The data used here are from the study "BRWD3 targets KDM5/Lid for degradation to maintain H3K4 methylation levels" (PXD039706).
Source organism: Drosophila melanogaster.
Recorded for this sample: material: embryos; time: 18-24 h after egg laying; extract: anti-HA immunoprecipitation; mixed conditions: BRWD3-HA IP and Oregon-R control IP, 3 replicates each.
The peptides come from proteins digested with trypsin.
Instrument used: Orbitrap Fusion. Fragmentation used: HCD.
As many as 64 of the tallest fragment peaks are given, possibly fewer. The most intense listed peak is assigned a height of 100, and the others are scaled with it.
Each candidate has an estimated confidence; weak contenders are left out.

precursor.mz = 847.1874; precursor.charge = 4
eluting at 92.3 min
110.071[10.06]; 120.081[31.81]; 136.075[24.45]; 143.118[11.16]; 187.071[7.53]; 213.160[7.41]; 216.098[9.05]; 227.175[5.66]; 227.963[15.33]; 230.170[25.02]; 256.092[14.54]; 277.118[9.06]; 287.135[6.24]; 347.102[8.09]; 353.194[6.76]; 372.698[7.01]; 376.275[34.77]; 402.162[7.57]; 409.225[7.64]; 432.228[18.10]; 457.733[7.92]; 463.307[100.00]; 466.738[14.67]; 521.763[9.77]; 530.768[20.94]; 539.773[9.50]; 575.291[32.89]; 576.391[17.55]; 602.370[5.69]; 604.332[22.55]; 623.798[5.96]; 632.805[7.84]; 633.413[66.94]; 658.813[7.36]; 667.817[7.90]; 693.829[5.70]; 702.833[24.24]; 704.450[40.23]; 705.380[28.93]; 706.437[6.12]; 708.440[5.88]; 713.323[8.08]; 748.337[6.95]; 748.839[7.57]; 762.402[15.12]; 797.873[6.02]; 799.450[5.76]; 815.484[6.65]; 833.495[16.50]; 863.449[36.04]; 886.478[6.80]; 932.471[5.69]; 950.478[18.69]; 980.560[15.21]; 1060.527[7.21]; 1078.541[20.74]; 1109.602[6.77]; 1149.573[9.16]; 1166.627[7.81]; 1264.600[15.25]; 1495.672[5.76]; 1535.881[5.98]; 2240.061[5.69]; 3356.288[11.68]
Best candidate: [TMT6plex]-NM[Oxidation]ITGTSQADC[Carbamidomethyl]AVLIVAAGTGEFEAGISK[TMT6plex]
Confidence: 0.99
Alternative assignments: none in contention
Elemental formula: C139[13C]8H243N35[15N]2O49S2
Calculated mass: 3384.7311 Da
Mass error: -3.1 ppm
Bonds covered: 18 of 28
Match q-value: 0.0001
Neutral mass: 3384.720 Da
Stretches of unproven order: N1-I3, C11-A12, V13-T20
Peak labels:
| m/z | ion |
|---|---|
| 120.08 | immonium F |
| 187.07 | int. AD |
| 213.16 | int. VL |
| 216.10 | int. SQ |
| 227.18 | int. LI |
| 230.17 | tag ion |
| 277.12 | int. EF |
| 287.14 | int. SQA |
| 347.10 | int. ADC[Carbamidomethyl] |
| 376.28 | y1 |
| 402.16 | int. SQAD |
| 463.31 | y2 |
| 576.39 | y3 |
| 604.33 | b3 |
| 633.41 | y4 |
| 704.45 | y5 |
| 705.38 | b4 |
| 762.40 | b5 |
| 799.45 | b6-64 |
| 815.48 | y6-18 |
| 833.50 | y6 |
| 863.45 | b6 |
| 886.48 | b7-64 |
| 932.47 | b7-18 |
| 950.48 | b7 |
| 980.56 | y7 |
| 1060.53 | b8-18 |
| 1078.54 | b8 |
| 1109.60 | y8 |
| 1149.57 | b9 |
| 1166.63 | y9 |
| 1264.60 | b10 |
| 1495.67 | b12 |